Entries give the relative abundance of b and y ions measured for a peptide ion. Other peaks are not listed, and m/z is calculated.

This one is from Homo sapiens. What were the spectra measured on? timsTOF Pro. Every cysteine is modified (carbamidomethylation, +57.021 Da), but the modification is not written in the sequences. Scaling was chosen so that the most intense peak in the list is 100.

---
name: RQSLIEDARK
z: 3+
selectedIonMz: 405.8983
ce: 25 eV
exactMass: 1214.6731
peaks:
  285.167: 27  # b2
  303.214: 21  # y2
  372.199: 100  # b3
  374.251: 27  # y3
  485.283: 67  # b4
  489.278: 57  # y4
  598.367: 21  # b5
  618.321: 91  # y5
  727.410: 18  # b6
  731.405: 30  # y6
  842.437: 19  # b7
  844.489: 13  # y7
  931.521: 8  # y8

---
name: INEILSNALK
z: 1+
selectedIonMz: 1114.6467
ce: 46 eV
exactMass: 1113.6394
peaks:
  357.177: 36  # b3
  470.261: 80  # b4
  532.309: 76  # y5
  583.345: 39  # b5
  645.393: 80  # y6
  758.477: 100  # y7
  784.420: 37  # b7
  855.457: 76  # b8
  887.520: 76  # y8
  968.541: 66  # b9

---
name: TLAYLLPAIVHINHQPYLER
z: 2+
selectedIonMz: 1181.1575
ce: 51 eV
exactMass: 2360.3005
peaks:
  215.139: 43  # b2
  286.176: 87  # b3
  304.162: 56  # y2
  417.246: 67  # y3
  449.239: 42  # b4
  562.324: 100  # b5
  580.309: 38  # y4
  675.408: 57  # b6
  677.362: 51  # y5
  805.420: 50  # y6
  843.497: 41  # b8
  956.582: 47  # b9
  1055.650: 23  # b10
  1056.522: 36  # y8
  1169.606: 10  # y9
  1192.709: 19  # b11
  1306.665: 32  # y10
  1405.734: 50  # y11
  1518.818: 40  # y12
  1589.855: 8  # y13
  1686.907: 22  # y14

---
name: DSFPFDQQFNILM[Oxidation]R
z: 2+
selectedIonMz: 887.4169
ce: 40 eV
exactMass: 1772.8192
peaks:
  322.154: 22  # y2
  350.135: 9  # b3
  435.238: 100  # y3
  447.187: 75  # b4
  548.323: 75  # y4
  594.256: 49  # b5
  662.365: 83  # y5
  709.283: 48  # b6
  809.434: 94  # y6
  837.341: 50  # b7
  937.492: 49  # y7
  965.400: 9  # b8
  1065.551: 52  # y8
  1112.468: 42  # b9
  1180.578: 30  # y9
  1226.511: 11  # b10
  1327.646: 34  # y10
  1339.595: 51  # b11
  1424.699: 37  # y11

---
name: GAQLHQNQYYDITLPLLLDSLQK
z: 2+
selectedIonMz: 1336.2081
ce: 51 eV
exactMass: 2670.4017
peaks:
  475.287: 68  # y4
  507.267: 49  # b5
  590.314: 100  # y5
  703.398: 65  # y6
  877.427: 62  # b8
  1026.619: 52  # y9
  1040.491: 55  # b9
  1139.703: 72  # y10
  1203.554: 28  # b10
  1240.751: 52  # y11
  1353.835: 32  # y12
  1431.665: 33  # b12

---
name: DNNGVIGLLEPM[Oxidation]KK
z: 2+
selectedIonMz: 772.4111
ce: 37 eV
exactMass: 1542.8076
peaks:
  230.077: 21  # b2
  344.120: 35  # b3
  401.142: 100  # b4
  422.243: 44  # y3
  500.210: 44  # b5
  519.296: 63  # y4
  613.294: 50  # b6
  648.339: 33  # y5
  761.423: 31  # y6
  783.400: 30  # b8
  874.507: 46  # y7
  896.484: 17  # b9
  931.528: 54  # y8
  1025.526: 46  # b10
  1044.612: 42  # y9
  1143.681: 36  # y10
  1200.702: 15  # y11
  1314.745: 28  # y12

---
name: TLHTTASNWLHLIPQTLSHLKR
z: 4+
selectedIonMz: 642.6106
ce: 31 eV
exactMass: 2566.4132
peaks:
  303.214: 51  # y2
  320.698: 59  # y5(2+)
  352.198: 24  # b3
  377.240: 41  # y6(2+)
  416.298: 32  # y3
  427.764: 37  # y7(2+)
  506.746: 21  # b9(2+)
  540.320: 46  # y9(2+)
  553.357: 35  # y4
  554.293: 19  # b5
  596.862: 44  # y10(2+)
  640.389: 100  # y5
  721.933: 18  # y12(2+)
  744.902: 66  # b13(2+)
  753.473: 38  # y6
  826.405: 7  # b8
  854.521: 72  # y7
  972.052: 61  # y16(2+)
  982.579: 19  # y8
  1007.571: 39  # y17(2+)
  1012.485: 52  # b9
  1079.632: 59  # y9
  1192.716: 29  # y10

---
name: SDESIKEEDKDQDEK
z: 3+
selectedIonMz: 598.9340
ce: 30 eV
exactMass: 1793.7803
peaks:
  276.155: 74  # y2
  391.182: 28  # y3
  459.706: 100  # b8(2+)
  568.241: 63  # y9(2+)
  632.289: 80  # y10(2+)
  732.347: 56  # y12(2+)
  760.323: 59  # b13(2+)
  762.363: 27  # y6
  796.868: 31  # y13(2+)
  824.845: 94  # b14(2+)